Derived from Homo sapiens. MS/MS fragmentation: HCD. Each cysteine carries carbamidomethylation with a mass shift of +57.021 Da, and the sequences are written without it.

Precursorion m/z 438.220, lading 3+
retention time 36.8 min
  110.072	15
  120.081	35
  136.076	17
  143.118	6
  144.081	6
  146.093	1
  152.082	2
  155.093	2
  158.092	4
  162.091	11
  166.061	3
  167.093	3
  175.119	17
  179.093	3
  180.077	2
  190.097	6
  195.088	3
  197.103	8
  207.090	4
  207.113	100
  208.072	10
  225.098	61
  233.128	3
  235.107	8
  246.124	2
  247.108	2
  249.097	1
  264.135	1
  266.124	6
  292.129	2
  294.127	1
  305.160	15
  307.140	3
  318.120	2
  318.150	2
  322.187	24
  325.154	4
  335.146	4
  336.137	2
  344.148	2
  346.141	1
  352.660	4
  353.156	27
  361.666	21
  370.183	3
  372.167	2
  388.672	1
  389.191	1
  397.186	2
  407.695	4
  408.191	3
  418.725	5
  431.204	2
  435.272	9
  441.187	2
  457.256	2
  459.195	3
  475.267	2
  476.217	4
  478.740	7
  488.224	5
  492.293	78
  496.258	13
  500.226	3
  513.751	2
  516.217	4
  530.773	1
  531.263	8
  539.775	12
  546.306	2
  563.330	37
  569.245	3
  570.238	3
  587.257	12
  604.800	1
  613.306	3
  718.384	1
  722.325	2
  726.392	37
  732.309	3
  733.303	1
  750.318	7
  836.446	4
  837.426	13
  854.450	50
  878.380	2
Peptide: SFSHQYAGIFR
Certainty: almost certain, 99%
Modifications: none
Formula: C61H85N17O16
Explained intensity: 81%
Bonds covered: 10 of 10
Measured neutral mass: 1311.638 Da
Residues the ladder does not order: none
Peak annotations:
175.119: y1
322.187: y2
435.272: y3
492.293: y4
563.330: y5
726.392: y6
854.450: y7
496.258: y8^2+
539.775: y9^2+
613.306: y10^2+
235.107: b2
459.195: b4
587.257: b5
750.318: b6
878.380: b8
158.092: y1-NH3
305.160: y2-NH3
475.267: y4-NH3
546.306: y5-NH3
837.426: y7-NH3
530.773: y9-H2O^2+
531.263: y9-NH3^2+
604.800: y10-NH3^2+
441.187: b4-H2O
569.245: b5-H2O
732.309: b6-H2O
207.113: a2
431.204: a4
722.325: a6
197.103: internal SH-CO
207.090: internal SH-H2O
225.098: internal SH
264.135: internal QY-CO
266.124: internal HQ
292.129: internal QY
335.146: internal SHQ-H2O
353.156: internal SHQ
372.167: internal FSH
500.226: internal FSHQ
516.217: internal SHQY
110.072: imm(H)
120.081: imm(F)
136.076: imm(Y)